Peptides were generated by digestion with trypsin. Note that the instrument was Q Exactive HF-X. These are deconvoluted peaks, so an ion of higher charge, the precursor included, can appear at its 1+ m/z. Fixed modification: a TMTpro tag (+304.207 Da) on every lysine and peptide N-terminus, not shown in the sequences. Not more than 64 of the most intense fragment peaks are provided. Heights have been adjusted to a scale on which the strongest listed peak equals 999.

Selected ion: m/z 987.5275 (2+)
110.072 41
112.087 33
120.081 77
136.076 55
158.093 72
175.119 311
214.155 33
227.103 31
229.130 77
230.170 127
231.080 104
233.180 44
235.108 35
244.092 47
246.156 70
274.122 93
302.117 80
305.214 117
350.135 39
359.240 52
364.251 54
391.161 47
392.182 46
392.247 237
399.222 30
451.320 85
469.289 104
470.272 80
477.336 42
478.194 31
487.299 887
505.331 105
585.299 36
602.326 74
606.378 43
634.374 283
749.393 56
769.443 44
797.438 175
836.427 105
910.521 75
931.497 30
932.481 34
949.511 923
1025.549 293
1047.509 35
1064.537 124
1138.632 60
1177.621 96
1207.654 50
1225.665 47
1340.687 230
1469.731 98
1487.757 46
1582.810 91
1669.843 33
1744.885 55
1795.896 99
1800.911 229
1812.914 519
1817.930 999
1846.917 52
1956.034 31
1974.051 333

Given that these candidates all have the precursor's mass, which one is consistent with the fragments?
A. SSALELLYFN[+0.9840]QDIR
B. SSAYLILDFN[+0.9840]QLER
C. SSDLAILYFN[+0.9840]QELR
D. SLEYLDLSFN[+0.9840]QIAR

D
The b and y ions that match come to 3 for A, 3 for B, 3 for C and 22 for D.

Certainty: firm, 99%
Annotation: {"949.511": "y8", "487.299": "y4", "1974.051": "prec", "175.119": "y1", "1025.549": "b6", "634.374": "b3", "392.247": "b1", "1340.687": "y11", "797.438": "b4", "1064.537": "y9", "305.214": "intact tag", "836.427": "y7", "505.331": "b2", "469.289": "y4-H2O", "1469.731": "y12", "1177.621": "y10", "1582.810": "y13", "470.272": "y4-NH3", "229.130": "y2-NH3", "120.081": "immonium F", "910.521": "b5", "602.326": "y5", "158.093": "y1-NH3", "246.156": "y2", "1138.632": "b7", "749.393": "y6", "136.076": "immonium Y", "364.251": "a1", "359.240": "y3", "1207.654": "b8-H2O", "391.161": "FN[+0.9840]Q internal", "244.092": "N[+0.9840]Q internal", "1225.665": "b8", "392.182": "YLD internal", "1487.757": "b10", "769.443": "a4", "606.378": "a3", "477.336": "a2", "350.135": "SFN[+0.9840] internal", "585.299": "y5-NH3", "235.108": "SF internal", "1047.509": "y9-NH3", "932.481": "y8-NH3", "112.087": "immonium R-NH3", "478.194": "SFN[+0.9840]Q internal", "931.497": "y8-H2O"}